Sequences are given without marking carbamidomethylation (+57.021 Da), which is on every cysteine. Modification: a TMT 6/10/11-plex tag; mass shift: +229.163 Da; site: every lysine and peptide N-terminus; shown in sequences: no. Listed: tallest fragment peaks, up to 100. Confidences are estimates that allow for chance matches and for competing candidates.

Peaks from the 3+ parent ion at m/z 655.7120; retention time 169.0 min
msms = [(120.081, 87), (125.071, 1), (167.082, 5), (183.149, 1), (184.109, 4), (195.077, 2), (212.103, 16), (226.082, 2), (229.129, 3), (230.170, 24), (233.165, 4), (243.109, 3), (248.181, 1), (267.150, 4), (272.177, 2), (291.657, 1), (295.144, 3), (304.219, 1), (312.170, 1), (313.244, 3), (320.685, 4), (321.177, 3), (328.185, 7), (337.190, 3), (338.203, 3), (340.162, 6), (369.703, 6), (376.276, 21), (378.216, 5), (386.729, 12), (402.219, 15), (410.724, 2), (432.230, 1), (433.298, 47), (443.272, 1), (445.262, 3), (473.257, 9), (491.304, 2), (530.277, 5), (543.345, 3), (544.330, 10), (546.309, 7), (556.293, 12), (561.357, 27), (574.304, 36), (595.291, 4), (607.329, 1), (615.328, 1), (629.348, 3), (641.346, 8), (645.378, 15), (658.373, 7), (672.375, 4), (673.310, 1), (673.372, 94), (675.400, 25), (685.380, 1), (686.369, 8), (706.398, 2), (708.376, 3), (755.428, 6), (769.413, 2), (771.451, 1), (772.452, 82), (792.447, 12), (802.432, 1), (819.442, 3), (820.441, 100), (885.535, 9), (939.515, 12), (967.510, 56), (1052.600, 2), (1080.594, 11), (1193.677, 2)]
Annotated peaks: 376.276 is y1 +K; 433.298 is y2 +G; 561.357 is y3 +Q; 675.400 is y4 +N; 338.203 is y4++; 772.452 is y5 +P; 386.729 is y5++; 885.535 is y6 +L; 443.272 is y6++; 402.219 is b2 +GD; 473.257 is b3 +A; 574.304 is b4 +T; 673.372 is b5 +V; 820.441 is b6 +F; 967.510 is b7 +F; 1080.594 is b8 +I; 1193.677 is b9 +L; 543.345 is y3-H2O; 544.330 is y3-NH3; 658.373 is y4-NH3; 755.428 is y5-NH3; 378.216 is y5-NH3++; 491.304 is y7-NH3++; 556.293 is b4-H2O; 802.432 is b6-H2O; 445.262 is a3; 546.309 is a4; 645.378 is a5; 792.447 is a6; 939.515 is a7; 1052.600 is a8; 184.109 is internal PN-CO; 212.103 is internal PN; 243.109 is internal NQ; 267.150 is internal FF-CO; 295.144 is internal FF; 340.162 is internal PNQ; 120.081 is immonium F; 230.170 is intact tag
Best hit: GDATVFFILPNQGK - 0.99
Chemical formula: C86[13C]8H147N19[15N]2O24
Explained intensity: 89%
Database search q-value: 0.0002
Source protein: Kallistatin (SERPINA4, P29622)
Residues whose order the peaks leave open: G1-D2

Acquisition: This sample is of Homo sapiens origin. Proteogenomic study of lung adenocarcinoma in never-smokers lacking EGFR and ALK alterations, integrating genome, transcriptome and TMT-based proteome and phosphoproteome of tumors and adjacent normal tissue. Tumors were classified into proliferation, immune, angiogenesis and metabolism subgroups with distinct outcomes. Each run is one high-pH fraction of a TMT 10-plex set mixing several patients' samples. Sample details: material: lung tissue; clinical group: never-smoker lung adenocarcinoma without EGFR or ALK alteration; extract: tryptic peptides, high-pH reversed-phase fraction, global proteome; fraction: 19. The enzyme used for digestion was trypsin. Run on Q Exactive, fragmented with HCD.